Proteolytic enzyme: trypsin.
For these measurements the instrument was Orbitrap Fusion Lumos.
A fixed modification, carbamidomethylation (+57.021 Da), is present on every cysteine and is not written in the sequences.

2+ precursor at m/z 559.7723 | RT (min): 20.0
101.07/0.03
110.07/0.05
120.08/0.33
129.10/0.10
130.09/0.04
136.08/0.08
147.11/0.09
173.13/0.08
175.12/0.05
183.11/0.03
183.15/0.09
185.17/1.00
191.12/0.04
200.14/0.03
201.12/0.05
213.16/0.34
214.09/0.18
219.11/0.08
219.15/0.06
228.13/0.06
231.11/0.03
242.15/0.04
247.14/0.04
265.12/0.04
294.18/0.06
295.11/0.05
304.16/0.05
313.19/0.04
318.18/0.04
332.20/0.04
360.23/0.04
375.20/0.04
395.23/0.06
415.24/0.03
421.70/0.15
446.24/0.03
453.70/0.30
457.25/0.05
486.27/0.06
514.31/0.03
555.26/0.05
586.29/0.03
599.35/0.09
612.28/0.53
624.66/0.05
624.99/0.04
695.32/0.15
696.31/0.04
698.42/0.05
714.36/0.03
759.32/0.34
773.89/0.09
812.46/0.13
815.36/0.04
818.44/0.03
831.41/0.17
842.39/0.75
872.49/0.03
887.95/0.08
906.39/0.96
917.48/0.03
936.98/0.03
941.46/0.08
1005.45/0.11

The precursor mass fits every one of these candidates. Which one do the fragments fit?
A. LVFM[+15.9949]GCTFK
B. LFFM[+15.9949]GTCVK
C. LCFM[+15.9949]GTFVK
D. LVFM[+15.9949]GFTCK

Best fit: A

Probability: 99%
Fragment annotation: {"a(2)": 185.17, "y(7)": 906.39, "y(7)-CH4SO": 842.39, "y(5)": 612.28, "b(2)": 213.16, "y(6)": 759.32, "imm(F)": 120.08, "y(7)++": 453.70, "y(7)-CH4SO++": 421.70, "y(6)-CH4SO": 695.32, "y(8)": 1005.45, "y(1)-H2O": 129.10, "y(1)": 147.11, "y(8)-CH4SO": 941.46, "int. VF-CO": 219.15, "y(2)": 294.18, "y(3)": 395.23, "int. FM[+15.9949]": 295.11, "y(4)": 555.26, "y(1)-NH3": 130.09, "b(3)": 360.23, "int. VF": 247.14}
Probable co-eluting peptide: TRVELVNLPIDSAGRPNIHQEPQGR, charge 5, m/z 560.10; its peaks: y(1) 175.12, y(4) 457.25, b(4) 486.27, b(5) 599.35, b(6) 698.42, y(6) 714.36, b(7) 812.46